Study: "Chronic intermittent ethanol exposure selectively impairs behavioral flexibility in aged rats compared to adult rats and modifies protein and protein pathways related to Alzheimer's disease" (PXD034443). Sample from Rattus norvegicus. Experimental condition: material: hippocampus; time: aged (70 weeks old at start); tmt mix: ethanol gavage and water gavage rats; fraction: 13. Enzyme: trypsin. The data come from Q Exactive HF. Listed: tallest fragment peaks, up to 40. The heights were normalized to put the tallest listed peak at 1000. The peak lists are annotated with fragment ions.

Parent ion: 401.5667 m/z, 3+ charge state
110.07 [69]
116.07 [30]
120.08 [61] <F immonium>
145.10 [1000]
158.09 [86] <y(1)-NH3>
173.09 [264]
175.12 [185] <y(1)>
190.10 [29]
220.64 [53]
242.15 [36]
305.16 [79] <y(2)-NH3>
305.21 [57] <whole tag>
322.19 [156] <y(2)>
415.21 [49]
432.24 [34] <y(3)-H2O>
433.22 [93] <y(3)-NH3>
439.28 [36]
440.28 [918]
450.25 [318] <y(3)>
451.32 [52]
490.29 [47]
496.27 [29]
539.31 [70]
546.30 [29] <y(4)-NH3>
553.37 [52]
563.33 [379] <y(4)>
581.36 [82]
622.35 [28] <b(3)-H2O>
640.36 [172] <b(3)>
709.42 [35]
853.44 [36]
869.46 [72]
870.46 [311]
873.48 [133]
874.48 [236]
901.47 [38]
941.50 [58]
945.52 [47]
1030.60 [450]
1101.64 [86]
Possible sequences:
* (tmtpro)-TAYLQFR (prob. 0.98)
Mods: a TMTpro tag on the N-terminus | Molecular formula: C50[13C]7H88N12[15N]2O14 | Calculated mass: 1201.6780 Da | Explained intensity: 28% | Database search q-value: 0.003 | Protein match: Carnitine O-acetyltransferase (Crat, Q704S8) | Location: 105-111 | Residues the ladder does not order: T1-Y3